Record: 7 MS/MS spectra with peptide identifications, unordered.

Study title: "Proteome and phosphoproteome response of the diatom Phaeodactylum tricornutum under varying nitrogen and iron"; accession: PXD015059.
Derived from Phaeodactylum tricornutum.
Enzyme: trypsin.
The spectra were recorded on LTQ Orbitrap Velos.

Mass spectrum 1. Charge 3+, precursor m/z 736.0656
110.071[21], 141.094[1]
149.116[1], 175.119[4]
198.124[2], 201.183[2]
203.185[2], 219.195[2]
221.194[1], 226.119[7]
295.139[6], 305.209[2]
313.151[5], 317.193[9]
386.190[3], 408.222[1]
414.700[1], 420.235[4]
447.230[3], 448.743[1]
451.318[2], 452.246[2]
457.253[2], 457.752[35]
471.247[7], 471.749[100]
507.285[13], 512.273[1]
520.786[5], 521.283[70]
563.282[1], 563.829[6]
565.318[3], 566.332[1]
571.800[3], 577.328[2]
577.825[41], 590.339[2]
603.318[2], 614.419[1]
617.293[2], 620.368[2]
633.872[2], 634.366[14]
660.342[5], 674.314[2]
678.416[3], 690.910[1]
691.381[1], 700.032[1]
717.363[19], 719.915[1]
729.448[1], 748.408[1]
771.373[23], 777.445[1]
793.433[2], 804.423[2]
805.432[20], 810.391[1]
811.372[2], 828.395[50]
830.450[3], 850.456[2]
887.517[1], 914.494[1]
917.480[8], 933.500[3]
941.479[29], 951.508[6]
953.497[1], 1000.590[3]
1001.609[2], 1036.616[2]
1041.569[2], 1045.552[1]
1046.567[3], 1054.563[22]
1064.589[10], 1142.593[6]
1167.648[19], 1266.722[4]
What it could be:
#1 [iTRAQ8plex]-M[Oxidation]LLDGTLPQSIGGGVGQSR | probable, 90%
PTMs: an iTRAQ 8-plex tag on the N-terminus and oxidation on M1 | Molecular formula: C86[13C]7H160N27[15N]O31S | Stretches of unproven order: G14-V15, G16-S18
Explained peaks:
y1+: 175.119
y4+: 447.230
b1+: 452.246
y12-NH3++: 563.282
y12++: 571.800
y6+: 603.318
b3-CH4SO+: 614.419
y7+: 660.342
b3+: 678.416
y8+: 717.363
b4-CH4SO+: 729.448
b4+: 793.433
y9+: 830.450
b5+: 850.456
b6-CH4SO+: 887.517
y10+: 917.480
b6-H2O+: 933.500
b6+: 951.508
y11+: 1045.552
b7-H2O+: 1046.567
b7+: 1064.589
y12+: 1142.593

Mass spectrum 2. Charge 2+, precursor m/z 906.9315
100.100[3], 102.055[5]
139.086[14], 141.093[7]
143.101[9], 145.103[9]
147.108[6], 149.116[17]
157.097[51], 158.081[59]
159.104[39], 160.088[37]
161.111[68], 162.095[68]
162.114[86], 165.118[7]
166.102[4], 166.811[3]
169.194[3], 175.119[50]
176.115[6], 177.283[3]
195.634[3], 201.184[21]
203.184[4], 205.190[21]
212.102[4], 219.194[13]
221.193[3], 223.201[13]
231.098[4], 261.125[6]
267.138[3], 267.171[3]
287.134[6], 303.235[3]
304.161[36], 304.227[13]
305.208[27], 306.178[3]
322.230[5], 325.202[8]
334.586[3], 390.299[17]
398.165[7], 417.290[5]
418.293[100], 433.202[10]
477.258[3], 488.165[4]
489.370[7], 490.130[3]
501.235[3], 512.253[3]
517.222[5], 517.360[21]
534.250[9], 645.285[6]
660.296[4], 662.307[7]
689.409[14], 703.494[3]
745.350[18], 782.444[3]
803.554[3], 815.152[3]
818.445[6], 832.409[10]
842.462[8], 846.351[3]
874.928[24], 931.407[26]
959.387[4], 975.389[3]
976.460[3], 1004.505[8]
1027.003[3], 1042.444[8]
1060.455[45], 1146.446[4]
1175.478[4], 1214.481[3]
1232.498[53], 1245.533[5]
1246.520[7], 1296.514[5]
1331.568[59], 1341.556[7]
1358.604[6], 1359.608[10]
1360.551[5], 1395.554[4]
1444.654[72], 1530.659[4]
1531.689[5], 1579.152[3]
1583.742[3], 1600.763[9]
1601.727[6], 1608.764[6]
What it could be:
#1 [iTRAQ8plex]-LVGDEGEM[Oxidation]QTEER | secure, 99%
PTMs: an iTRAQ 8-plex tag on the N-terminus and oxidation on M8 | Molecular formula: C66[13C]7H121N20[15N]O30S | Stretches of unproven order: G3-D4, G6-E7
Explained peaks:
imm E: 102.055
y1+: 175.119
y2-NH3+: 287.134
y2+: 304.161
a1+: 390.299
b1+: 418.293
y3+: 433.202
a2+: 489.370
y4-NH3+: 517.222
b2+: 517.360
y4+: 534.250
y5-NH3+: 645.285
y5+: 662.307
b4+: 689.409
b5+: 818.445
p-CH4SO++: 874.928
y8-CH4SO+: 931.407
b7+: 1004.505
y9-CH4SO+: 1060.455
y10-CH4SO+: 1175.478
y11-CH4SO+: 1232.498
y11+: 1296.514
y12-CH4SO+: 1331.568
y12+: 1395.554

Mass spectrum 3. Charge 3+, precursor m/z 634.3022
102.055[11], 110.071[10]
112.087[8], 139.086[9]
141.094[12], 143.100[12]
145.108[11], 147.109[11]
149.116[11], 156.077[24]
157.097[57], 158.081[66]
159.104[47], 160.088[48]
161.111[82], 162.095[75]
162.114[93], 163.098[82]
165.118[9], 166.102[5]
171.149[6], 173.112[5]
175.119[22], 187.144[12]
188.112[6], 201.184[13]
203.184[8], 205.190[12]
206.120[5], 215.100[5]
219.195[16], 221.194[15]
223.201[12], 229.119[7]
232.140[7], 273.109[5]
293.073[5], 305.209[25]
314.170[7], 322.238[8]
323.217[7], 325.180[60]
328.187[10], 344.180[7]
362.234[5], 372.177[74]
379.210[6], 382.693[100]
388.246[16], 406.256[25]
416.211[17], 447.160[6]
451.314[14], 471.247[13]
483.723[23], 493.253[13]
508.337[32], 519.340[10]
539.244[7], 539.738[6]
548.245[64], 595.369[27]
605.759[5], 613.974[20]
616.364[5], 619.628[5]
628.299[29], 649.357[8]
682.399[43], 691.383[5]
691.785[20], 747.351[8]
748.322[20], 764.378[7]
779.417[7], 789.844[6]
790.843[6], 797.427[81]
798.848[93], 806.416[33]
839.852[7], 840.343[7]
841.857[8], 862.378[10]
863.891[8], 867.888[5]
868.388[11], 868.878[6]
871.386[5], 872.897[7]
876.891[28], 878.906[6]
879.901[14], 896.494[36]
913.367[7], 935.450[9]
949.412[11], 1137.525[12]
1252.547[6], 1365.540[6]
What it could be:
#1 [iTRAQ8plex]-TIDGDESDDRNFGR | secure, 99%
PTMs: an iTRAQ 8-plex tag on the N-terminus | Molecular formula: C70[13C]7H121N24[15N]O31 | Stretches of unproven order: D3-G4, S7-D8
Explained peaks:
imm E: 102.055
imm R-NH3: 112.087
y1+: 175.119
y2+: 232.140
y5++: 325.180
y3+: 379.210
y6++: 382.693
b1+: 406.256
y8++: 483.723
y4+: 493.253
b2+: 519.340
y9-H2O++: 539.244
y9-NH3++: 539.738
y9++: 548.245
y10++: 605.759
b3-H2O+: 616.364
p-H2O+++: 628.299
y5+: 649.357
b4+: 691.383
y12++: 691.785
y6-NH3+: 747.351
y13++: 748.322
y6+: 764.378
b5+: 806.416
y7-NH3+: 862.378
b13++: 863.891
b6+: 935.450
y8-NH3+: 949.412
b8+: 1137.525
b9+: 1252.547
y12-NH3+: 1365.540

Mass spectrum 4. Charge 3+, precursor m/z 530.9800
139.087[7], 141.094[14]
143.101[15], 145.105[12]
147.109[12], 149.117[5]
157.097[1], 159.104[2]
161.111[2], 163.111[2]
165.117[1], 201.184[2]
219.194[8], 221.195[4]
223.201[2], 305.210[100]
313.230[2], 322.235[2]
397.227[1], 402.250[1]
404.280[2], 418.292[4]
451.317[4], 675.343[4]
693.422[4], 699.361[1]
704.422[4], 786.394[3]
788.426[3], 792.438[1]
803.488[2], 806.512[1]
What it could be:
#1 [iTRAQ8plex]-VVSNVLQESGVR | probable, 90%
PTMs: an iTRAQ 8-plex tag on the N-terminus | Molecular formula: C61[13C]7H119N20[15N]O22 | Stretches of unproven order: V2-N4, Q7-R12
Explained peaks:
cleaved tag: 305.210
b1+: 404.280
y6+: 675.343
b4+: 704.422
y7+: 788.426
b5+: 803.488

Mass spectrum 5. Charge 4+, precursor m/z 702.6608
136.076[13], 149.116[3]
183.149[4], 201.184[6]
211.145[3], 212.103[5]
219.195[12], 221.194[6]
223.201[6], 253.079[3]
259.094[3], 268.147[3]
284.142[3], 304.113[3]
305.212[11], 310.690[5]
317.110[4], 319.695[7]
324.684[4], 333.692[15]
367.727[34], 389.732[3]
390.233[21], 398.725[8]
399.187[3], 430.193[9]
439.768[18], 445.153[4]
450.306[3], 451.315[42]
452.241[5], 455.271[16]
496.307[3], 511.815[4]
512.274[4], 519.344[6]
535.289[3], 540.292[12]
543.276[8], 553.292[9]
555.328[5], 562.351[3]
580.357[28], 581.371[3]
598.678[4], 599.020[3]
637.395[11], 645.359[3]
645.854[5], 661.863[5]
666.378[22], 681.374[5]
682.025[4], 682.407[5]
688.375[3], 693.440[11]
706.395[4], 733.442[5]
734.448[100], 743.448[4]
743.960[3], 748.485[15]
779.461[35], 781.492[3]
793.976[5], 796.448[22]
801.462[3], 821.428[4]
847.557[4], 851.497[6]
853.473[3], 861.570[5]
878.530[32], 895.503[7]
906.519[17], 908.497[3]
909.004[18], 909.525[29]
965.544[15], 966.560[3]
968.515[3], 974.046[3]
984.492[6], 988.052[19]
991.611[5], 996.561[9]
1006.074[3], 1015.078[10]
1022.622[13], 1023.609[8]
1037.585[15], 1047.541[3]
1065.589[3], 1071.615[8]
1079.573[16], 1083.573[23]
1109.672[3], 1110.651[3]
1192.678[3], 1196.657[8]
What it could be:
#1 [iTRAQ8plex]-M[Oxidation]TILVLDDTGK[iTRAQ8plex]YVPWK[iTRAQ8plex] | secure, 99%
PTMs: an iTRAQ 8-plex tag on the N-terminus, oxidation on M1, an iTRAQ 8-plex tag on K11 and an iTRAQ 8-plex tag on K16 | Molecular formula: C109[13C]21H211N28[15N]3O34S | Stretches of unproven order: G10-K11
Explained peaks:
imm Y: 136.076
cleaved tag: 305.212
y2-NH3++: 310.690
y3++: 367.727
y1+: 451.315
b1+: 452.241
b2+: 553.292
y2+: 637.395
b3+: 666.378
y3+: 734.448
y7++: 743.448
b4+: 779.461
y8++: 793.976
y9++: 851.497
b5+: 878.530
b11++: 906.519
y10++: 909.004
y11++: 965.544
b12++: 988.052
b6+: 991.611
y12-H2O++: 1006.074
y12++: 1015.078
b13++: 1037.585
y13++: 1071.615

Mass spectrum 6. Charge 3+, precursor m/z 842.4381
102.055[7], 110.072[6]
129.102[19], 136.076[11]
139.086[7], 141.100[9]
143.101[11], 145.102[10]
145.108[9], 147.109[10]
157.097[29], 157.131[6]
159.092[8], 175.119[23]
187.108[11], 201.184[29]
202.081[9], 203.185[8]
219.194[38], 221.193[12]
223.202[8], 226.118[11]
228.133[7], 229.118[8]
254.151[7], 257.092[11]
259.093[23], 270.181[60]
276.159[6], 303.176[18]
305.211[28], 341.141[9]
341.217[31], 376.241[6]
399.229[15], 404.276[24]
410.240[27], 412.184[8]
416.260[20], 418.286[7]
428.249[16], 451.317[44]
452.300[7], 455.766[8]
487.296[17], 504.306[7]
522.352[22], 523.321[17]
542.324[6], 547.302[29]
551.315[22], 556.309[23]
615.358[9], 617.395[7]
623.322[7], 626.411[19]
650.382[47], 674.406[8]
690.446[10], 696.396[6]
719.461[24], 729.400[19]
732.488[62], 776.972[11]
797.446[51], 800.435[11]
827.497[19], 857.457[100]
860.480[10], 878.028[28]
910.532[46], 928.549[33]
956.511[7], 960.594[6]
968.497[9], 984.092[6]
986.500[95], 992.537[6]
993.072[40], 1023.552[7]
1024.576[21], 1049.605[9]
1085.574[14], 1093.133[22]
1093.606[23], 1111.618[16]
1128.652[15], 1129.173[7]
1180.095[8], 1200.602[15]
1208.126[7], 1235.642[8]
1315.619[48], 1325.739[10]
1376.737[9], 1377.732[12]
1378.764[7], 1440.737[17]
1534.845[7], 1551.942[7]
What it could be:
#1 [iTRAQ8plex]-VM[Oxidation]VFLNSVDDVEGANQALQR | secure, 99%
PTMs: an iTRAQ 8-plex tag on the N-terminus and oxidation on M2 | Molecular formula: C101[13C]7H177N30[15N]O36S | Stretches of unproven order: none
Explained peaks:
imm E: 102.055
y1+: 175.119
y2+: 303.176
cleaved tag: 305.211
y3-NH3+: 399.229
b1+: 404.276
y3+: 416.260
y4+: 487.296
a2+: 523.321
b2+: 551.315
y5+: 615.358
b3+: 650.382
y6+: 729.400
b4+: 797.446
y7+: 800.435
y8+: 857.457
b5+: 910.532
y9-H2O+: 968.497
y9+: 986.500
b6+: 1024.576
y10+: 1085.574
b7-H2O+: 1093.606
b7+: 1111.618
y11+: 1200.602
y12+: 1315.619
b10-CH4SO+: 1376.737
b10-CH4SO+ 13C: 1377.732
b10+: 1440.737

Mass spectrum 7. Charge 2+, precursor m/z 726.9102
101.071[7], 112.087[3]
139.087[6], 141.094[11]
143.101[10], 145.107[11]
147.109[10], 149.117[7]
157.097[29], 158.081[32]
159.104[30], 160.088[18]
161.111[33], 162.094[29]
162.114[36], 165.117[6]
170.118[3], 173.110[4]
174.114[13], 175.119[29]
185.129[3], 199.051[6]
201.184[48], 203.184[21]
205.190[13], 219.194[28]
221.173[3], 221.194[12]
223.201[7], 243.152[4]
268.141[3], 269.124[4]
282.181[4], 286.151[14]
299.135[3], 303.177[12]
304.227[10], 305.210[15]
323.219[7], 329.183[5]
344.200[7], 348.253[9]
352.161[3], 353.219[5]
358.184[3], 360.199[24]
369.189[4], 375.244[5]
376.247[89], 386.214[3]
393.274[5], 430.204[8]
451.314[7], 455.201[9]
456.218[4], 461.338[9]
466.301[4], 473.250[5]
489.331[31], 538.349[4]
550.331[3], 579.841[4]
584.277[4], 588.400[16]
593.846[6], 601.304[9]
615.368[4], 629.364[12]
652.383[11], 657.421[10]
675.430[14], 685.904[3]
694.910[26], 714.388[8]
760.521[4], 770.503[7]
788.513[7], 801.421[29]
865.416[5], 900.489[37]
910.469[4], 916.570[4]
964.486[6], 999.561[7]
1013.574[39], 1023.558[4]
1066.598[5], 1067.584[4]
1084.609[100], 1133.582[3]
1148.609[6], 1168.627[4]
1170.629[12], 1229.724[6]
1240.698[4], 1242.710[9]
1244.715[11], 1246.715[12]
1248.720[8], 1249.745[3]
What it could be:
#1 [iTRAQ8plex]-AIVSIQSM[Oxidation]QR | secure, 99%
PTMs: an iTRAQ 8-plex tag on the N-terminus and oxidation on M8 | Molecular formula: C54[13C]7H109N18[15N]O19S | Stretches of unproven order: S7-M8
Explained peaks:
imm Q: 101.071
imm R-NH3: 112.087
y1+: 175.119
y2-NH3+: 286.151
y2+: 303.177
cleaved tag: 305.210
internal SIQ: 329.183
a1+: 348.253
b1+: 376.247
y3-CH4SO+: 386.214
a2+: 461.338
b2+: 489.331
b3+: 588.400
y5-CH4SO+: 601.304
b4-H2O+: 657.421
b4+: 675.430
p-CH4SO++: 694.910
y6-CH4SO+: 714.388
a5+: 760.521
b5-H2O+: 770.503
b5+: 788.513
y7-CH4SO+: 801.421
y7+: 865.416
y8-CH4SO+: 900.489
b6+: 916.570
y8+: 964.486
y9-CH4SO+: 1013.574